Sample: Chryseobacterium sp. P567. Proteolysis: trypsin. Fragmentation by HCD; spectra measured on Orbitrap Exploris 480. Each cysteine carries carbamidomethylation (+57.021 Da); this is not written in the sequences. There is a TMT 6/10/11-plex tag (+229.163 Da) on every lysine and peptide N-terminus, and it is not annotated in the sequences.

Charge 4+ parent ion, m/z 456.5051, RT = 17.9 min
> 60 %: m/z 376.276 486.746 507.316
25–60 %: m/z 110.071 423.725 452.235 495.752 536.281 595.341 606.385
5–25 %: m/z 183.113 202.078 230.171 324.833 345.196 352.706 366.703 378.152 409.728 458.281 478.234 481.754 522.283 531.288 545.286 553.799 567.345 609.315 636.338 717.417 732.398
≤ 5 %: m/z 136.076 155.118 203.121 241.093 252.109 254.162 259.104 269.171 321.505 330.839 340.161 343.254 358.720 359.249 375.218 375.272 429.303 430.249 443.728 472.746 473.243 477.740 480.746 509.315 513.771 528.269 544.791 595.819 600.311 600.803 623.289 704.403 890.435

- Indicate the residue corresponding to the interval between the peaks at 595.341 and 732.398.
  The residue mass of histidine (H) is 137.059, which matches the gap of 137.057.

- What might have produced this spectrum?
  DLHHNGSVQVMK - firm

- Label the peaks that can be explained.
  376.28 y1, 507.32 y2, 254.16 y2++, 606.39 y3, 345.20 b1, 458.28 b2, 595.34 b3, 732.40 b4, 366.70 b4++, 423.73 b5++, 452.24 b6++, 495.75 b7++, 330.84 b7+++, 545.29 b8++, 609.32 b9++, 359.25 y1-NH3, 717.42 y4-NH3, 486.75 b7-H2O++, 536.28 b8-H2O++, 600.31 b9-H2O++, 600.80 b9-NH3++, 567.35 a3, 704.40 a4, 241.09 int(NGS-H2O), 252.11 int(HN), 259.10 int(NGS), 110.07 imm. H, 230.17 cleaved tag

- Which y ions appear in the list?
  y1, y2 and y3.

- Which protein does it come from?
  GNAT family N-acetyltransferase (EG352_00190, A0AAD0YS47, Chryseobacterium indologenes), residues 477 to 488; number of other genes with the same peptide: 2.

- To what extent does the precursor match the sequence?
  The error is -0.7 ppm, given a calculated m/z of 456.5054.

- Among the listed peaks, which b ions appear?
  b1, b2, b3, b4, b5, b6, b7, b8 and b9.